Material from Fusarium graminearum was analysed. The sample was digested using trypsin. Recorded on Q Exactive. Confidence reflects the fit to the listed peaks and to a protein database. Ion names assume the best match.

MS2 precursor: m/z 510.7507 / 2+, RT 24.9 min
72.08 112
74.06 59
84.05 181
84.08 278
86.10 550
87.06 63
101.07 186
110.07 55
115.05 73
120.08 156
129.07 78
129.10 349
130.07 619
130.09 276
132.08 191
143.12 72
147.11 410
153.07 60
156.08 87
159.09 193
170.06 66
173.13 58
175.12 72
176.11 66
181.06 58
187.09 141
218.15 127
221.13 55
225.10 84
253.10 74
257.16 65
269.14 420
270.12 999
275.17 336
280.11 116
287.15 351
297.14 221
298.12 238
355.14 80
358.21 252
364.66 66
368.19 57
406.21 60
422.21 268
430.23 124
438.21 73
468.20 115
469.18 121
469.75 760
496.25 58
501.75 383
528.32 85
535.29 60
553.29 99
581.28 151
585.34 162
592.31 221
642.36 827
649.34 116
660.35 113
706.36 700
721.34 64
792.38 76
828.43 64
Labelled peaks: y1 = 147.11, y2 = 218.15, y3 = 275.17, y4 = 422.21, y5 = 535.29, y6 = 592.31, y7 = 649.34, y8 = 706.36, y1-H2O = 129.10, y1-NH3 = 130.09, y3-H2O = 257.16, y4-CH4SO = 358.21, y6-CH4SO = 528.32, y7-CH4SO = 585.34, y8-CH4SO = 642.36, y9-NH3²⁺ = 438.21, b2-H2O = 297.14, b2-NH3 = 298.12, b3-NH3 = 355.14, b5-H2O = 468.20, b5-NH3 = 469.18, b6-H2O = 581.28, a1 = 101.07, a2 = 287.15, p-H2O²⁺ = 501.75, internal GG-CO = 87.06, internal GG = 115.05, internal GA = 129.07, Q-NH3 immonium = 84.05, K-NH3 immonium = 84.08, L/I immonium = 86.10, W immonium = 159.09
Candidates:
1. QWGGGIM(+15.99)GAK, secure, 99%
Mods: oxidation on M7
Formula: C44H69N13O13S
Share of listed intensity explained: 60%
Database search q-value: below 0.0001
Source protein: 60S ribosomal protein L8 (FUG_LOCUS660, A0A2H3FLG9)
Observed mass: 1019.487 Da